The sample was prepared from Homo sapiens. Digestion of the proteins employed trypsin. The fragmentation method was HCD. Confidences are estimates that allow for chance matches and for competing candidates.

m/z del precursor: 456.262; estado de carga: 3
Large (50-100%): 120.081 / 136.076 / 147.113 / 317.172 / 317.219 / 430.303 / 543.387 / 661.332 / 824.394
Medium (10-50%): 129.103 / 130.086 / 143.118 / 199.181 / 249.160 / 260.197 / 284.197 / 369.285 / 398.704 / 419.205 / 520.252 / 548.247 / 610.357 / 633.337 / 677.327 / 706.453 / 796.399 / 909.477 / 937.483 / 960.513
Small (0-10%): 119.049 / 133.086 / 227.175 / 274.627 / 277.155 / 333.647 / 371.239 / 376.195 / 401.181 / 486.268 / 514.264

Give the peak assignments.
120.081 Imm-F
129.103 y1-H2O
130.086 y1-NH3
136.076 Imm-Y
147.113 y1
199.181 internal-LL-CO
227.175 internal-LL
249.160 internal-LY-CO
260.197 y2
274.627 b4²⁺
277.155 internal-LY
284.197 internal-LLG
317.219 y3
401.181 internal-DRE
419.205 b3
430.303 y4
514.264 internal-DREL
520.252 a4
543.387 y5
548.247 b4
610.357 y10²⁺
633.337 a5
661.332 b5
706.453 y6
796.399 a6
824.394 b6
937.483 b7

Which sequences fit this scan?
FDRELYLLGIK
Assignment confidence: high, 99%

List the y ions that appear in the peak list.
y1, y2, y3, y4, y5, y6 and y10.

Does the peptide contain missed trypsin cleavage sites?
Missed sites: 1, after R3.

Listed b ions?
b3, b4, b5, b6 and b7.

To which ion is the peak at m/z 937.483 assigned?
The ion at m/z 937.483 is b7, corresponding to the first 7 residues (FDRELYL), charge 1+.